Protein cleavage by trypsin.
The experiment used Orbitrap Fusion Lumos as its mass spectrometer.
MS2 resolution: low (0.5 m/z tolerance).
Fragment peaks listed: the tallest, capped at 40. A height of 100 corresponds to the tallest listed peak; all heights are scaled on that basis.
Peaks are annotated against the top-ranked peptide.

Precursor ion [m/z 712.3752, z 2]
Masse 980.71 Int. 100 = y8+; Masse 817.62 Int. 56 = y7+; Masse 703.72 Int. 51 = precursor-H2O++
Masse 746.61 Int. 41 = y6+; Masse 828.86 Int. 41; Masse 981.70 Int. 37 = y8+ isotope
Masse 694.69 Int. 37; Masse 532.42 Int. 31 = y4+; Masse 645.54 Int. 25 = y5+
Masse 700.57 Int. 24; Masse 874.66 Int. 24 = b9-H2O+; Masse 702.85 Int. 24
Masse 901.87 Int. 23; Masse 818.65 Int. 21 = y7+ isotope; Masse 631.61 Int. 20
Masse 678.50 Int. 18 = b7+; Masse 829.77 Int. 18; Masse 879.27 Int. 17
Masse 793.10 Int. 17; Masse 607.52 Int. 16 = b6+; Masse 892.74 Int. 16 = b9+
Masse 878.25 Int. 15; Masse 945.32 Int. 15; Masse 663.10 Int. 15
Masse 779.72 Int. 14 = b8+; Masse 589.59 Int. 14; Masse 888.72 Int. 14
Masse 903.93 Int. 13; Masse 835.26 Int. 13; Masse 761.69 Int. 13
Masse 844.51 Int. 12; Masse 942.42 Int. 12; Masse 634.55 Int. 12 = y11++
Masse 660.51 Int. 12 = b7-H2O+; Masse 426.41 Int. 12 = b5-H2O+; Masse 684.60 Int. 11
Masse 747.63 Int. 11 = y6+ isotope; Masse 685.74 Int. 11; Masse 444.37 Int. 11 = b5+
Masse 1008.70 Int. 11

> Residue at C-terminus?
R = arginine.

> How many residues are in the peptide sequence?
13 residues.

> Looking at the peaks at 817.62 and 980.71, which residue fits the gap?
A gap of 163.09 fits tyrosine (Y), residue mass 163.06.

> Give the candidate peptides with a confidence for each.
  GVSSLYATIDLER [high]

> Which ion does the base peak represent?
The signal at m/z 980.71 corresponds to y8+, namely the last 8 residues (YATIDLER), charge 1+.